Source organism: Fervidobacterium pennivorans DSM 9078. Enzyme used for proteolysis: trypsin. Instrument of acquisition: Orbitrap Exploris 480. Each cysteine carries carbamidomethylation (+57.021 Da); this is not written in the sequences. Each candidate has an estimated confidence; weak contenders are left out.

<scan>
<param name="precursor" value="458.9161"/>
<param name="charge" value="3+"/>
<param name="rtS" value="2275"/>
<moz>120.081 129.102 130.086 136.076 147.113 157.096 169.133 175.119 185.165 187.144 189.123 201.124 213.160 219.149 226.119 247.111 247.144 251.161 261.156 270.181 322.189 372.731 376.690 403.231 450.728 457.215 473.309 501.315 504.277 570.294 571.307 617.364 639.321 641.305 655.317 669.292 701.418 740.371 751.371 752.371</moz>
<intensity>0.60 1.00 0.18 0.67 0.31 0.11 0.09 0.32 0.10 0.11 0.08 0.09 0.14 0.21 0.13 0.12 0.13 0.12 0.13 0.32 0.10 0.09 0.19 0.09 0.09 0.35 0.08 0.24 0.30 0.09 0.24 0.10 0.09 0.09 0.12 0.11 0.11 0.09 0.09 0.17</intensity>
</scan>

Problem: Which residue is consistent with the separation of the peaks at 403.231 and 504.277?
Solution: Observed difference: 101.046. Matching residue: threonine (T). Residue mass: 101.048.

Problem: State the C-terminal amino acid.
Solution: R, that is, arginine.

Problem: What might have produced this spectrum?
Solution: RQGDISTLTIDR, probability 0.99

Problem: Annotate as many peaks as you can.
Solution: 175.119 is y1, 403.231 is y3, 457.215 is b4, 504.277 is y4, 570.294 is b5, 617.364 is y5, 639.321 is b6-H2O, 740.371 is b7-H2O

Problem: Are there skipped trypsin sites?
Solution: The number of missed sites is 1: after R1.

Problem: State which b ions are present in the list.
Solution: b4 and b5.